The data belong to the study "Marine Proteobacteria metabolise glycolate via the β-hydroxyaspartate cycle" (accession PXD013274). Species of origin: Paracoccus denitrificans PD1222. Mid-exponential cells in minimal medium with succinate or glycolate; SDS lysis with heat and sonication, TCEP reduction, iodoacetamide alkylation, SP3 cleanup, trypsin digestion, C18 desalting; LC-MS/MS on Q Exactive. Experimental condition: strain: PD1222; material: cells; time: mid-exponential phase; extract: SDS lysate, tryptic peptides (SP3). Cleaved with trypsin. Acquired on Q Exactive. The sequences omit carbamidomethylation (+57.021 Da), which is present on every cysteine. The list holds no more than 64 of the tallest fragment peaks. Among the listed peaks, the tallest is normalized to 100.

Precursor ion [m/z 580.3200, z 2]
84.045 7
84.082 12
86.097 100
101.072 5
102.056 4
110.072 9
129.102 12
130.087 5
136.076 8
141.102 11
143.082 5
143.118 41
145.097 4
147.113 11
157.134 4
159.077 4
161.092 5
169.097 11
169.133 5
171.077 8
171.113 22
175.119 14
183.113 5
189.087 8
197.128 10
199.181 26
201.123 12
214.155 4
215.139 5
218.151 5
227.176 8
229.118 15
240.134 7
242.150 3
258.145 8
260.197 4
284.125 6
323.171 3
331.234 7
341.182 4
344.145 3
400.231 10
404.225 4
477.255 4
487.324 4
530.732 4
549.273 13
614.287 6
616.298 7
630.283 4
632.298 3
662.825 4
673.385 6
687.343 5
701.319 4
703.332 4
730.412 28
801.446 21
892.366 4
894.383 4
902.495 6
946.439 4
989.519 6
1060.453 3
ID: GLSTAGGEGVALK (99%)
PTMs: none | Formula: C49H86N14O18 | Calculated mass: 1158.6245 Da | Mass error: +0.9 ppm | Matched intensity: 58% | Source protein: Nucleoside ABC transporter ATP-binding protein (Pden_1763, A1B2W6) | Position in protein: 256-268 | Taxon: Paracoccus denitrificans | Measured neutral mass: 1158.625 Da
Peak identities:
147.113  y1
260.197  y2
331.234  y3
487.324  y5
673.385  y7
730.412  y8
801.446  y9
902.495  y10
989.519  y11
171.113  b2
258.145  b3
129.102  y1-H2O
130.087  y1-NH3
240.134  b3-H2O
341.182  b4-H2O
143.118  a2
161.092  internal ST-CO
171.077  internal ST-H2O
183.113  internal LS-H2O
189.087  internal ST
201.123  internal LS
84.045  Imm-E-H2O
84.082  Imm-K-NH3
86.097  Imm-L/I
102.056  Imm-E